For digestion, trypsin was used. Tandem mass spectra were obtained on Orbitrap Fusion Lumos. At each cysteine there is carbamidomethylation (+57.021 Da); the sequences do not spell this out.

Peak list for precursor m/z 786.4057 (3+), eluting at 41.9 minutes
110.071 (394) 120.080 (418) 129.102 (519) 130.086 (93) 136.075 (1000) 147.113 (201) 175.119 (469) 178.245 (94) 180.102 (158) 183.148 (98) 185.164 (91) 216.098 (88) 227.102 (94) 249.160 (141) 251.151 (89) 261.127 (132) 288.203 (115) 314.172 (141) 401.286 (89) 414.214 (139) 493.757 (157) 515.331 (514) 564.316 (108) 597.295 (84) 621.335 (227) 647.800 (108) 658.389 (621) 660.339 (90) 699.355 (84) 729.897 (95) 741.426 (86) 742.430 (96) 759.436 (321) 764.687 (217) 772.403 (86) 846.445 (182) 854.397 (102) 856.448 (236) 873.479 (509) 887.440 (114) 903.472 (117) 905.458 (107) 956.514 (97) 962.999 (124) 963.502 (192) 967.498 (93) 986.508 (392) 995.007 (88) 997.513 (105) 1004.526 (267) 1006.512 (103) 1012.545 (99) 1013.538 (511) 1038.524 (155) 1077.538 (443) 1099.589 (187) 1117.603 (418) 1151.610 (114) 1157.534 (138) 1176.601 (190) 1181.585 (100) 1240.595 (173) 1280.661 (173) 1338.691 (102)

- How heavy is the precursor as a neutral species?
  Computed: 2356.195 Da. Method: (m/z − 1.00728) × 3.

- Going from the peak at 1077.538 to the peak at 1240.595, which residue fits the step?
  The peaks are 163.057 apart, matching tyrosine (Y) with residue mass 163.063.

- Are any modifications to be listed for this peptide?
  Yes, the peptide is modified: oxidation on M14 and methylation on E17.

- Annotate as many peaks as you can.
  y1 +R 175.119
y2 +I 288.203
y3 +L 401.286
y5 +GG 515.331
y6 +E(me) 658.389
y7 +T 759.436
y8 +N 873.479
y10 +GM(ox) 1077.538
y11 +Y 1240.595
b3 +VDV 314.172
b5 +LH 564.316
b6 +G 621.335
b8 +PQ 846.445
b9 +G 903.472
b10 +T 1004.526
b11 +L 1117.603
b12 +Y 1280.661
y7-H2O 741.426
y8-NH3 856.448
y9-CH4SO 956.514
y10-CH4SO 1013.538
y11-CH4SO 1176.601
b10-H2O 986.508
b10-H2O++ 493.757
b11-H2O 1099.589
b13-H2O++ 660.339
int NT 216.098
int LH 251.151
H immonium 110.071
Y immonium 136.075

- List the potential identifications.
  VDVLHGPQGTLYGM(ox)NTE(me)GGLIR, 0.90

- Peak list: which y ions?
  y1, y2, y3, y5, y6, y7, y8, y10 and y11.

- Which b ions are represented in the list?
  b3, b5, b6, b8, b9, b10, b11 and b12.